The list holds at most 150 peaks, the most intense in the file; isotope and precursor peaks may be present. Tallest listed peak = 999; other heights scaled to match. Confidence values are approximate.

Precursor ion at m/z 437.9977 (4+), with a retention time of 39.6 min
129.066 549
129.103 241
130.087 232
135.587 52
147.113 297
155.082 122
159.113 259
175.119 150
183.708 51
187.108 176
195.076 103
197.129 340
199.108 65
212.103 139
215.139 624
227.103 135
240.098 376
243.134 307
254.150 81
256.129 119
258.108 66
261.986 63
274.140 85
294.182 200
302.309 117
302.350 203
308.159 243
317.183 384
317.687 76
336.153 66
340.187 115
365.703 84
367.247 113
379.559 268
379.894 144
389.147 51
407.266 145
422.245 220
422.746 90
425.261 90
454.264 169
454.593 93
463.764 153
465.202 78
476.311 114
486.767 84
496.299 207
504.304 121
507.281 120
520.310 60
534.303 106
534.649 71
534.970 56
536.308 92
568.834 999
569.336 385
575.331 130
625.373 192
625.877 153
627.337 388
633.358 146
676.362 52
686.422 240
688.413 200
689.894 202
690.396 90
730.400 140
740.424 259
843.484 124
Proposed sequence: EQIELPLRHPELFK (very strong, 99%)
Monoisotopic mass: 1747.9621 Da; Explained intensity: 44%; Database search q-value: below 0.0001; Neutral mass: 1747.962 Da
Assigned peaks:
129.10: y1-H2O
130.09: y1-NH3
147.11: y1
240.10: b2-H2O
258.11: b2
294.18: y2
317.18: y5++
317.69: y5++ isotope
340.19: internal ELP
367.25: internal PLR
379.56: y9+++
379.89: y9+++ isotope
407.27: y3
463.76: y7++
504.30: internal PLRH
520.31: y8++
534.97: b13+++
536.31: y4
568.83: y9++
569.34: y9++ isotope
625.37: y10++
625.88: y10++ isotope
633.36: y5
689.89: y11++
690.40: y11++ isotope
730.40: internal PLRHPE
Probably mixed in: EAVSSVLMALHR, charge 3, m/z 438.24; its peaks: y1 175.12, y3 425.26, y4 496.30, y5 627.34, y6 740.42

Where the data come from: Source organism: Giardia duodenalis assemblage B. Digestion of the proteins employed trypsin. MS/MS on Q Exactive HF, fragmentation by HCD.